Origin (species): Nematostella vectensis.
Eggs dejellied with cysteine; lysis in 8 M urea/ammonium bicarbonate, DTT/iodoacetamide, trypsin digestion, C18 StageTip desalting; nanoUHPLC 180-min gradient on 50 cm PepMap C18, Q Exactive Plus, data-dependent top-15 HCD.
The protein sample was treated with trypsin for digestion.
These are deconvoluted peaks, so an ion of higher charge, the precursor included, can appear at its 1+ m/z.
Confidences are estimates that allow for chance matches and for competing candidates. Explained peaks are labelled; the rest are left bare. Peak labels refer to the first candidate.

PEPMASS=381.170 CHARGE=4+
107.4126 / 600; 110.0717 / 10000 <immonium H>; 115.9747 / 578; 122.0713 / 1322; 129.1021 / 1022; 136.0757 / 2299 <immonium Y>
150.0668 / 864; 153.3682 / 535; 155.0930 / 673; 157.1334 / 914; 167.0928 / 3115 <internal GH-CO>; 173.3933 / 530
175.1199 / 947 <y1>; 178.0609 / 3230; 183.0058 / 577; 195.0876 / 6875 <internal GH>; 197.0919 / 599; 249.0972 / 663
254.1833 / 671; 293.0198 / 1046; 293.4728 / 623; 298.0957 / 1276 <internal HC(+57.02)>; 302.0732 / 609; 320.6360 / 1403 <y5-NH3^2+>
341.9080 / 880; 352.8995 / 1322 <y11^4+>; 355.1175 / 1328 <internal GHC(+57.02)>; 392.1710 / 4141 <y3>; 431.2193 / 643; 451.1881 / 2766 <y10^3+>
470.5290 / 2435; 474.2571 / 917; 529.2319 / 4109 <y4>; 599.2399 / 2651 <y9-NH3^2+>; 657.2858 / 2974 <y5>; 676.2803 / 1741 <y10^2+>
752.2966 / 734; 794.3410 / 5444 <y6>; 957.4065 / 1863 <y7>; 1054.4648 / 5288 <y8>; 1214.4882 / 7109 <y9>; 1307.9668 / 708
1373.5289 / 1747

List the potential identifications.
LGHC(+57.02)PYHQHGC(+57.02)R
Confidence: near certain